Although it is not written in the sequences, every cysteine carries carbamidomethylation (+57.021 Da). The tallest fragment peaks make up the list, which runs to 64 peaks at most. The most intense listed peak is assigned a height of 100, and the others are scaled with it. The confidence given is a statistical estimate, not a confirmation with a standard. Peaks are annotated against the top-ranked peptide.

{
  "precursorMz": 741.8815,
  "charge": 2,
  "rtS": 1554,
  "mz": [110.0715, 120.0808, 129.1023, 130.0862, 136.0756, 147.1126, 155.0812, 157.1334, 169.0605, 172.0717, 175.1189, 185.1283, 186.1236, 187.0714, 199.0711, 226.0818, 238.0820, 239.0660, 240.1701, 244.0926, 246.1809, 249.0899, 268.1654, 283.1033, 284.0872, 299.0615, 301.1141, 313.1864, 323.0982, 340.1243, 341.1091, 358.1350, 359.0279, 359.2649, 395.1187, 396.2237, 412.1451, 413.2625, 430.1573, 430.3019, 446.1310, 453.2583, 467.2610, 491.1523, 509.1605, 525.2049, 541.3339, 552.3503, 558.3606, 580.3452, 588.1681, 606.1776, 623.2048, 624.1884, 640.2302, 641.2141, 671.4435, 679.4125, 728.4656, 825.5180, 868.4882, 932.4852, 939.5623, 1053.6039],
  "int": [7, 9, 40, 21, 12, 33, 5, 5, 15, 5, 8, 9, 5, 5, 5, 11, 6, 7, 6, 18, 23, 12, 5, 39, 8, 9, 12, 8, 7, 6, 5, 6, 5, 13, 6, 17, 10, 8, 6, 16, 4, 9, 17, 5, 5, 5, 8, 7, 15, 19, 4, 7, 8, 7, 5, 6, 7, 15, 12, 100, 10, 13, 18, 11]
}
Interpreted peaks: 147.1126 = y1, 246.1809 = y2, 359.2649 = y3, 430.3019 = y4, 558.3606 = y5, 671.4435 = y6, 728.4656 = y7, 825.5180 = y8, 413.2625 = y8^2, 939.5623 = y9, 1053.6039 = y10, 187.0714 = b2, 301.1141 = b3, 430.1573 = b4, 129.1023 = y1-18, 130.0862 = y1-17, 541.3339 = y5-17, 169.0605 = b2-18, 283.1033 = b3-18, 284.0872 = b3-17, 412.1451 = b4-18, 640.2302 = b6-18, 641.2141 = b6-17, 155.0812 = internal-PG, 157.1334 = internal-AL-28, 172.0717 = internal-GN, 185.1283 = internal-AL, 226.0818 = internal-NE-18, 244.0926 = internal-NE, 268.1654 = internal-PGI, 313.1864 = internal-IQA, 340.1243 = internal-NEN-18, 358.1350 = internal-NEN, 396.2237 = internal-PGIQ, 467.2610 = internal-PGIQA, 580.3452 = internal-PGIQAL
Leading candidate: EGNENNPGIQALVK - firm, 99%
Mods: none | Bond coverage: 12 of 13 | Protein's organism: Roseburia intestinalis | Observed mass: 1481.748 Da

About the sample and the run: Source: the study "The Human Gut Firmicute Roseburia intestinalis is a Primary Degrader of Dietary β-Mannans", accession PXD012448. The biological source of the sample is Roseburia intestinalis L1-82. Peptides were produced with trypsin as the protease. Tandem mass spectra were obtained on Q Exactive by means of HCD fragmentation.